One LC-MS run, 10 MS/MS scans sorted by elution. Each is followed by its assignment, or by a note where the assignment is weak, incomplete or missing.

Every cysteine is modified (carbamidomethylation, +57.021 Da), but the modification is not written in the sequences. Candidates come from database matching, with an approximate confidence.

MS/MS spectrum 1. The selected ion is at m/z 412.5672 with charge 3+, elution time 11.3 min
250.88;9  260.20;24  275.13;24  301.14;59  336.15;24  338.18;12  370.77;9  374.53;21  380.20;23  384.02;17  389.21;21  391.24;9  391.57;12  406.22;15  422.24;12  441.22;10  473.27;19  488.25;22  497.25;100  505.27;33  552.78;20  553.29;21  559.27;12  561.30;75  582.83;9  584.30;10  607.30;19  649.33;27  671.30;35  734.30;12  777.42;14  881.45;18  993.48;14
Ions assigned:
260.20 → y2
391.24 → y3
649.33 → y5
777.42 → y6
389.21 → y6++
993.48 → y8
497.25 → y8++
561.30 → y9++
374.53 → y9+++
488.25 → b8++
380.20 → y6-H2O++
552.78 → y9-NH3++
406.22 → precursor-H2O+++
473.27 → int(KSEK)
553.29 → y9-NH3++ 13C
Potential peptides:
1. LKSEKEEMIK selected as M+1 - 90%
PTMs: none | Share of listed intensity explained: 56% | Backbone bonds with an ion: 6 of 9 | From protein: Large ribosomal subunit protein uL10 (rplJ, Q1D7U5) | Observed mass: 1234.680 Da (M+1 peak) | Residues the ladder does not order: S3-E4, I9-K10

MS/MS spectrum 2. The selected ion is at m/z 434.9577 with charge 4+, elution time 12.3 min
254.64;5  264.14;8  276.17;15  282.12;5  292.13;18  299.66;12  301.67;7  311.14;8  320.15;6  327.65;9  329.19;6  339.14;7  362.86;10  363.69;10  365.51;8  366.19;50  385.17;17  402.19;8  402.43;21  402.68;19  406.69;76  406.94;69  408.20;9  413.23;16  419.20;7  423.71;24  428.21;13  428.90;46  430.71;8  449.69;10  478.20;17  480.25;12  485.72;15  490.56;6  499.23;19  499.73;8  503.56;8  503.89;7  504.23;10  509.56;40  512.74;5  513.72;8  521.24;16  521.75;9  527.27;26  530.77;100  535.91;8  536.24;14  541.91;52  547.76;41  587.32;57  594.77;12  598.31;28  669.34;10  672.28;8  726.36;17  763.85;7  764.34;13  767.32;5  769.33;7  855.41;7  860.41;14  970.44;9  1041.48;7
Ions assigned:
276.17 → y2
413.23 → y3
527.27 → y4
264.14 → y4++
598.31 → y5
299.66 → y5++
669.34 → y6
726.36 → y7
363.69 → y7++
855.41 → y8
428.21 → y8++
970.44 → y9
485.72 → y9++
1041.48 → y10
521.24 → y10++
594.77 → y11++
490.56 → y14+++
763.85 → y15++
509.56 → y15+++
541.91 → y16+++
406.69 → y16++++
419.20 → y8-H2O++
430.71 → precursor-NH3++++
282.12 → int(SGH)
339.14 → int(GSGH)
406.94 → y16++++ 13C
Potential peptides:
1. LPGSGHFADEGAANHTR - 99%
PTMs: none | Share of listed intensity explained: 43% | Backbone bonds with an ion: 13 of 16 | From protein: N-succinylarginine dihydrolase (astB, Q1DDF6) | Observed mass: 1735.802 Da | Residues the ladder does not order: S4-H6, T16-R17

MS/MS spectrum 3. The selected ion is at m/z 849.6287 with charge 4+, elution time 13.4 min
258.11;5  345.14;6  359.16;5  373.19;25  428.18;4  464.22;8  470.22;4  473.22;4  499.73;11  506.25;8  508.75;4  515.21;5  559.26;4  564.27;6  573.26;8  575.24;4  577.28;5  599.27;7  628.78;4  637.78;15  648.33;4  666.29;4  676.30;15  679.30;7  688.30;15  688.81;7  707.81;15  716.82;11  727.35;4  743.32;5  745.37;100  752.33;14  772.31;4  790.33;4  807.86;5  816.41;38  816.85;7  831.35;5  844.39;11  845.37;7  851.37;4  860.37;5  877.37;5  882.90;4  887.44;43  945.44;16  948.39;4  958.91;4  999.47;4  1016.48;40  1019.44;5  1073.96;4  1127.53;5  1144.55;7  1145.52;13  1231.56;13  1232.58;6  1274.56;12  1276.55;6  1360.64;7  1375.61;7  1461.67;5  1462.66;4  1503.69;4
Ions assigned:
506.25 → y4
577.28 → y5
745.37 → y7
373.19 → y7++
816.41 → y8
887.44 → y9
1144.55 → y11
1231.56 → y12
1360.64 → y13
1461.67 → y14
1276.55 → y26++
676.30 → b6
844.39 → b8
945.44 → b9
473.22 → b9++
1016.48 → b10
508.75 → b10++
1145.52 → b11
573.26 → b11++
1274.56 → b12
637.78 → b12++
1375.61 → b13
688.30 → b13++
716.82 → b14++
752.33 → b15++
816.85 → b16++
860.37 → b17++
999.47 → y10-NH3
1127.53 → y11-NH3
464.22 → b9-H2O++
499.73 → b10-H2O++
628.78 → b12-H2O++
679.30 → b13-H2O++
707.81 → b14-H2O++
743.32 → b15-H2O++
807.86 → b16-H2O++
851.37 → b17-H2O++
958.91 → b20-H2O++
1073.96 → b22-H2O++
845.37 → precursor-NH3++++
258.11 → int(QE)
345.14 → int(ESQ)
359.16 → int(ETGA)
470.22 → int(PATAE)
599.27 → int(PATAEE)
Potential peptides:
1. KAAEM[+15.9949]EPATAEETGAESSGATESQEAAPAATEEK - 55%
2. KSAEMEPATAEETGAESSGATESQEAAPAATEEK - 20%
Observed mass: 3394.486 Da

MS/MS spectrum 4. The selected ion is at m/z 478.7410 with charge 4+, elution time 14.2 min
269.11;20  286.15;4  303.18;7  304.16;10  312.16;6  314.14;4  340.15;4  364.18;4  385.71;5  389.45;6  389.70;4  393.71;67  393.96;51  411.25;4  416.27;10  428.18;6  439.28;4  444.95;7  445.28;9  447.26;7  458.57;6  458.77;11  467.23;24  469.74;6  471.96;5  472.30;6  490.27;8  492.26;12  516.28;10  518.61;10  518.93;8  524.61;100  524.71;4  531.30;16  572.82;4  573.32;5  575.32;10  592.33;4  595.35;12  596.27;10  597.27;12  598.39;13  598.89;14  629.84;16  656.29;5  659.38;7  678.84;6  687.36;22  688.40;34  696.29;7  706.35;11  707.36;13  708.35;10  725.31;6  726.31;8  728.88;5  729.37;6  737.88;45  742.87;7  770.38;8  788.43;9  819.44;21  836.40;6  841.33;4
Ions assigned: nothing assigned
Potential peptides: no confident match
Observed mass: 1910.935 Da

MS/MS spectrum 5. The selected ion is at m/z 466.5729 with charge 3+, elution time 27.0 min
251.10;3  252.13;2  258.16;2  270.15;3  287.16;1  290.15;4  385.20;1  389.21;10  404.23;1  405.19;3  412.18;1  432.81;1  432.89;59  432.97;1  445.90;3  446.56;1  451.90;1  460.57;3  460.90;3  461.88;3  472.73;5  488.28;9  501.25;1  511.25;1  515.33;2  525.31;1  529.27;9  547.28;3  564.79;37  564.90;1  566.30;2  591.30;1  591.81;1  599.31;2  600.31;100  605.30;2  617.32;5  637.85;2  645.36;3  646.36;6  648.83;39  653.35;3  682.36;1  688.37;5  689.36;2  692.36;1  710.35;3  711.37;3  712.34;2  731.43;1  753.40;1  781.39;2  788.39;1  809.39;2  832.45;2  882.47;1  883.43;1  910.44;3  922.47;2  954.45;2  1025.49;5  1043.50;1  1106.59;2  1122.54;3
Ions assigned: nothing assigned
Potential peptides: not identified
Observed mass: 1396.697 Da

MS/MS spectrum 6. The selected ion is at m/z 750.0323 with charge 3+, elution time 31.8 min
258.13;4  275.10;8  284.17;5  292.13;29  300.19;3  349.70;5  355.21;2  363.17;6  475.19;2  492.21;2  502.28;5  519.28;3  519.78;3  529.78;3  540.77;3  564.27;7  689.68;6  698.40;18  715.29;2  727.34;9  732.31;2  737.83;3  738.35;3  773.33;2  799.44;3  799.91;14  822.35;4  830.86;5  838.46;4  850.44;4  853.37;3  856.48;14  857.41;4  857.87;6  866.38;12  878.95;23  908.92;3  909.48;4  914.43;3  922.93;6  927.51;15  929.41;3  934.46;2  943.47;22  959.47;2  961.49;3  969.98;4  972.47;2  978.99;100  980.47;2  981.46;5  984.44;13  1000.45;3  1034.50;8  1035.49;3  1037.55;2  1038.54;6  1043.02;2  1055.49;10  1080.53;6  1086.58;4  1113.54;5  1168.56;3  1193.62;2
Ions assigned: nothing assigned
Potential peptides: no reliable match
Observed mass: 2247.075 Da

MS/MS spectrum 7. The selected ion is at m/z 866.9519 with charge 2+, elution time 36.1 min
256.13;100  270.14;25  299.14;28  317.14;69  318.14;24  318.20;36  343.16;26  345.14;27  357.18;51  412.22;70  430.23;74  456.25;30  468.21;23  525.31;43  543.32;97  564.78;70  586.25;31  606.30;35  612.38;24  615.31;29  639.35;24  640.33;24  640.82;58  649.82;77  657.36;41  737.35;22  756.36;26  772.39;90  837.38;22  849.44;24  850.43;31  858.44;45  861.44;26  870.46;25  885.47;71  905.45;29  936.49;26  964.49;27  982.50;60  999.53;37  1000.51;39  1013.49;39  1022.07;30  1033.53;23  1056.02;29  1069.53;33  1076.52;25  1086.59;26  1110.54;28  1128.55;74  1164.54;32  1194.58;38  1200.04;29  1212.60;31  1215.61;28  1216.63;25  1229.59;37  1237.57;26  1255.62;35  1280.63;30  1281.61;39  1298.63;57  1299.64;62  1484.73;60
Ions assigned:
318.20 → y3
317.14 → b3
430.23 → b4
543.32 → b5
657.36 → b6
772.39 → b7
885.47 → b8
999.53 → b9
1128.55 → b10
1229.59 → b11
299.14 → b3-H2O
412.22 → b4-H2O
525.31 → b5-H2O
639.35 → b6-H2O
640.33 → b6-NH3
982.50 → b9-NH3
1110.54 → b10-H2O
1298.63 → b12-H2O
1484.73 → b14-H2O
858.44 → precursor-NH3++
345.14 → int(NET)
357.18 → int(INE)
456.25 → int(LIND)
1299.64 → b12-H2O 13C
Potential peptides:
1. TQSLINDINETSVSVL - 99%
PTMs: none | Share of listed intensity explained: 48% | Backbone bonds with an ion: 10 of 15 | From protein: MotA/TolQ/ExbB proton channel family protein (MXAN_6862, Q1CX94) | Observed mass: 1731.889 Da | Residues the ladder does not order: T1-S3, S12-V13, S14-L16

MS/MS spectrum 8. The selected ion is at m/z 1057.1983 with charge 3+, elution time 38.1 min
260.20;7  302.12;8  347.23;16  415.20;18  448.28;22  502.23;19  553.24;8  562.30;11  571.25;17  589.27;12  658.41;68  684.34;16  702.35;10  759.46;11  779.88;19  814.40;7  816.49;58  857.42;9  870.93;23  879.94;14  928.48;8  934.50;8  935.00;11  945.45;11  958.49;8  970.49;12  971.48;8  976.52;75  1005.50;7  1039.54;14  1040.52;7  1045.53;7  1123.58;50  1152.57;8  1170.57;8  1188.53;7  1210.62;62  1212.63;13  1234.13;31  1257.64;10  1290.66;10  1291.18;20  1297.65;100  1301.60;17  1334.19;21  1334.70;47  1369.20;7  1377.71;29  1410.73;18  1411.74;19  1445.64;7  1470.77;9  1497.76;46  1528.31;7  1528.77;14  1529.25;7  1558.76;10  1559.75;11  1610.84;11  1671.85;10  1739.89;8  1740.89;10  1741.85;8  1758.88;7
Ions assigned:
260.20 → y2
347.23 → y3
448.28 → y4
658.41 → y6
759.46 → y7
816.49 → y8
976.52 → y9
1123.58 → y10
562.30 → y10++
1210.62 → y11
1297.65 → y12
1410.73 → y13
1497.76 → y14
1610.84 → y15
1739.89 → y16
934.50 → y17++
1234.13 → y22++
1290.66 → y23++
1334.19 → y24++
1377.71 → y25++
415.20 → b3
502.23 → b4
589.27 → b5
702.35 → b6
945.45 → b8
1188.53 → b10
1301.60 → b11
1558.76 → b13
779.88 → b13++
1671.85 → b14
1758.88 → b15
879.94 → b15++
958.49 → y9-H2O
1369.20 → y25-NH3++
571.25 → b5-H2O
684.34 → b6-H2O
1741.85 → b15-NH3
870.93 → b15-H2O++
971.48 → b17-NH3++
302.12 → int(DW)
935.00 → y17++ 13C
1334.70 → y24++ 13C
1411.74 → y13 13C
1740.89 → y16 13C
Potential peptides:
1. IDWSSINEDQLKELSISSFCGTPLTSLK selected as M+1 - 99%
PTMs: only the fixed ones | Share of listed intensity explained: 84% | Backbone bonds with an ion: 21 of 27 | From protein: Uncharacterized protein (MXAN_6184, Q1CZ58) | Observed mass: 3168.573 Da (M+1 peak) | Residues the ladder does not order: I1-W3, N7-E8, D9-Q10, P23-L24, L27-K28

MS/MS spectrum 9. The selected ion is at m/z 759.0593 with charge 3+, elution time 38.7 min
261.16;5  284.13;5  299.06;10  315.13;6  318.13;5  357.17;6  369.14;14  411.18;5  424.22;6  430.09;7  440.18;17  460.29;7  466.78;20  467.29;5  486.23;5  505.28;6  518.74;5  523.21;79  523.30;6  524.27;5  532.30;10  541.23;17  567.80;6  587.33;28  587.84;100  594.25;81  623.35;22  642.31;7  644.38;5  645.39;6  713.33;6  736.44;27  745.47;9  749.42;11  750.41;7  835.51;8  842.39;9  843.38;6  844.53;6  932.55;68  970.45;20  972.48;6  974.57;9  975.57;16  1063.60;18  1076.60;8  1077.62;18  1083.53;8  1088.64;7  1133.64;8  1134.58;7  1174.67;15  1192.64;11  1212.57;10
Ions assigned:
460.29 → y4
623.35 → y5
736.44 → y6
835.51 → y7
932.55 → y8
466.78 → y8++
1063.60 → y9
532.30 → y9++
1192.64 → y10
842.39 → b8
970.45 → b9
1083.53 → b10
1212.57 → b11
523.30 → y9-H2O++
357.17 → int(DLGA)
Potential peptides:
1. IDLGADEQQLEMPVLYTIAR - 90%
PTMs: none | Share of listed intensity explained: 30% | Backbone bonds with an ion: 9 of 19 | From protein: Large ribosomal subunit assembly factor BipA (typA, Q1D6Z7) | Observed mass: 2274.156 Da | Residues the ladder does not order: I1-Q8, T17-R20

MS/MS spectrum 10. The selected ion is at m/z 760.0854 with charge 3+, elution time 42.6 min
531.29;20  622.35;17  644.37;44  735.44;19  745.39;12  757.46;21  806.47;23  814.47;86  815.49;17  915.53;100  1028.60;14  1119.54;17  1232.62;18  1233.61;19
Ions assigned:
531.29 → y4
644.37 → y5
757.46 → y6
814.47 → y7
915.53 → y8
1028.60 → y9
622.35 → b6
735.44 → b7
806.47 → b8
1232.62 → b14-H2O
1233.61 → b14-NH3
Potential peptides:
1. NPPSLLLAGGGDGTITGLLNELR - 90%
PTMs: none | Share of listed intensity explained: 89% | Backbone bonds with an ion: 9 of 22 | From protein: DAGKc domain-containing protein (MXAN_7193, Q1CWB7) | Observed mass: 2277.234 Da | Residues the ladder does not order: N1-L6, G9-T14, N20-R23

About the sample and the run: Sampled organism(s): Myxococcus xanthus DK 1622. Recorded for this sample: strain: DK1622 background; material: cells. Cleaved with trypsin. MS instrument: Orbitrap Exploris 480 | fragmentation: HCD.